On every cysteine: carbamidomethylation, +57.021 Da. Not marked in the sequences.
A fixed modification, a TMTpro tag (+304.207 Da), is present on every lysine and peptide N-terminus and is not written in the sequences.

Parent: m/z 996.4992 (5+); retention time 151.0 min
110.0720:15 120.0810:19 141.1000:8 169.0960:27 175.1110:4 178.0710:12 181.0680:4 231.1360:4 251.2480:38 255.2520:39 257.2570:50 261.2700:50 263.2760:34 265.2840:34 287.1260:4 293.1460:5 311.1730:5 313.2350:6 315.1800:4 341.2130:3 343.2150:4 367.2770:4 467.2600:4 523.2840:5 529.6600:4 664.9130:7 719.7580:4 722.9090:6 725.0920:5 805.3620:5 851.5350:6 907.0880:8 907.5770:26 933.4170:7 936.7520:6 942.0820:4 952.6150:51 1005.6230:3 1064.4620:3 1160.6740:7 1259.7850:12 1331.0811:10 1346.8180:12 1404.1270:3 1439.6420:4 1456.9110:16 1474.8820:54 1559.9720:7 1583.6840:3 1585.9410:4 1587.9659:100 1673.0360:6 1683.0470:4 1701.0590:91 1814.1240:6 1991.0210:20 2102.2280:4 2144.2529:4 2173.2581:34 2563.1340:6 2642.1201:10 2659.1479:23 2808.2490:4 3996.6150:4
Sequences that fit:
- NTKPPLSQLLICQAFPAVAQCTLHTDDNATMQNGGECLR 90%
Molecular formula: C199[13C]14H347N57[15N]4O67S4; Error: -5.2 ppm; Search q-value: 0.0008; Residues the ladder does not order: N1-K3, P4-L6, C12-Q13, P16-T30, N33-R39
Fragment assignments: {"110.0720": "imm H", "120.0810": "imm F", "141.1000": "int. PA-CO", "169.0960": "int. PA", "467.2600": "int. PAVAQ", "523.2840": "int. PPLSQ", "664.9130": "b7-H2O++", "805.3620": "y7", "907.5770": "b11++", "933.4170": "y8", "952.6150": "b3", "1064.4620": "y9", "1160.6740": "b15++", "1259.7850": "b6", "1346.8180": "b7", "1474.8820": "b8", "1559.9720": "a9", "1587.9659": "b9", "1683.0470": "b10-H2O", "1701.0590": "b10", "1814.1240": "b11", "2102.2280": "b13", "2173.2581": "b14", "2642.1201": "y24-NH3", "2659.1479": "y24"}

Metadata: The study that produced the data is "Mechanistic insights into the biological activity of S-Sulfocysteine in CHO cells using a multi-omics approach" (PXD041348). Organism of origin: Cricetulus griseus. Sample details: run type: fraction series; strain: CHO-K1 GS; material: cells; extract: tryptic peptides, high pH reversed-phase fraction; fraction: fraction 4. The peptides come from proteins digested with trypsin. Spectra from timsTOF Pro.